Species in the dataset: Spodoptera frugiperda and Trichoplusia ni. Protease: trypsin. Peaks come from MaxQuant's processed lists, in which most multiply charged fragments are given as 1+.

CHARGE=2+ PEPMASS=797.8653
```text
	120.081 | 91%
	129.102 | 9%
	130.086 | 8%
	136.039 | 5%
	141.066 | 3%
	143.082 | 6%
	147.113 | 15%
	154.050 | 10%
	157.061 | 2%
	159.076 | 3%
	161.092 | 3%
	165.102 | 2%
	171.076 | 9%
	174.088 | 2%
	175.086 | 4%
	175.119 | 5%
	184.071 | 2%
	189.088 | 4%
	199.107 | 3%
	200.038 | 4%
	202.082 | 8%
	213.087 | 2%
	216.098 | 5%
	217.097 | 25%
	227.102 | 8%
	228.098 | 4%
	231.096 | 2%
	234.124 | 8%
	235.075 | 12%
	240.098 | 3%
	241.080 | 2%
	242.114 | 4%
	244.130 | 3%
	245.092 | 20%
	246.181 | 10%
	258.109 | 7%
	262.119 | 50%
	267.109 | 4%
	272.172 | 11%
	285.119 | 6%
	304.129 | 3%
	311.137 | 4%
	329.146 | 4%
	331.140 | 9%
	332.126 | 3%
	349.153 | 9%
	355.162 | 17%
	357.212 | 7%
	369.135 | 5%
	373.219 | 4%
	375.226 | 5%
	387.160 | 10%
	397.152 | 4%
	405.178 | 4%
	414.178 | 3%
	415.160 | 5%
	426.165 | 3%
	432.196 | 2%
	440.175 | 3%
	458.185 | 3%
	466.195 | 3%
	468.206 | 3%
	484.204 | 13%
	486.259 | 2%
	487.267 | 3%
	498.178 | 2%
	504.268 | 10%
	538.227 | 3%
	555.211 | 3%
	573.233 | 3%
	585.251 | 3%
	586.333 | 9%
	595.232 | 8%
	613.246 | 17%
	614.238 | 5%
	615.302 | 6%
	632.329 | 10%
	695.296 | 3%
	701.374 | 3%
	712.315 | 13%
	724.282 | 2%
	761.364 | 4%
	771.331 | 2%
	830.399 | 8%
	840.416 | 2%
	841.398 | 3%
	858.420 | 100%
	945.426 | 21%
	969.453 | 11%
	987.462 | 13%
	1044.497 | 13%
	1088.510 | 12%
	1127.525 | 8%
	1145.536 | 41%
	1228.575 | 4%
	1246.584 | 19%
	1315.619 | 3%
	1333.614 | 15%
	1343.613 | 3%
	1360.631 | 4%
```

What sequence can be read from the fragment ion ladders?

The 2+ precursor ion, m/z 797.8653, has neutral mass 1593.716 Da.

y series, C-terminal end first, starting from the mass of water plus a proton (19.018):
y1 147.113: +128.095 = K
y2 246.181: +99.068 = V
y3 375.226: +129.045 = E
y4 504.268: +129.042 = E
y5 632.329: +128.061 = Q
y6 761.364: +129.035 = E
y7 858.420: +97.056 = P
y8 987.462: +129.042 = E
y9 1088.510: +101.048 = T
y10 1145.536: +57.026 = G
y11 1246.584: +101.048 = T
y12 1333.614: +87.030 = S
The whole peptide (MH+) lies 261.11 above the last y ion, matching tentatively F + N, order unknown

Beginning at a proton (1.007), read the b ions from the N-terminus:
b2 262.119: +261.112 = tentatively F + N, order unknown
b3 349.153: +87.034 = S

What the steps support is [gap 261.112]STGTEPEQEEVK; they leave the rest open.

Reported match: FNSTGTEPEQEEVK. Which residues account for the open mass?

261.112 Da is FN, whose residues add up to 261.111.
Whole peptide: calculated 1593.716 Da, measured 1593.716.

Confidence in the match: 99%
Annotation:
  858.420 y7
  120.081 F immonium
  262.119 b2
  1145.536 y10
  245.092 b2-NH3
  1246.584 y11
  355.162 int. PEQ
  613.246 int. PEQEE
  147.113 y1
  1333.614 y12
  712.315 int. PEQEEV
  484.204 int. EPEQ
  987.462 y8
  1088.510 y9
  969.453 y8-H2O
  632.329 y5
  246.181 y2
  504.268 y4
  349.153 b3
  129.102 y1-H2O
  171.076 int. ST-H2O
  331.140 b3-H2O
  1127.525 y10-H2O
  202.082 int. NS
  234.124 a2
  130.086 y1-NH3
  227.102 int. EP
  258.109 int. EQ
  357.212 y3-H2O
  615.302 y5-NH3
  375.226 y3
  189.088 int. ST
  761.364 y6
  1228.575 y11-H2O
  240.098 int. EQ-H2O
  332.126 b3-NH3
  1315.619 y12-H2O
  161.092 int. ST-CO
  159.076 int. TG
  841.398 y7-NH3
  141.066 int. TG-H2O
  199.107 int. EP-CO
  840.416 y7-H2O
  184.071 int. NS-H2O
  213.087 int. TE-H2O
  231.096 int. TE
  174.088 int. NS-CO
  486.259 y4-H2O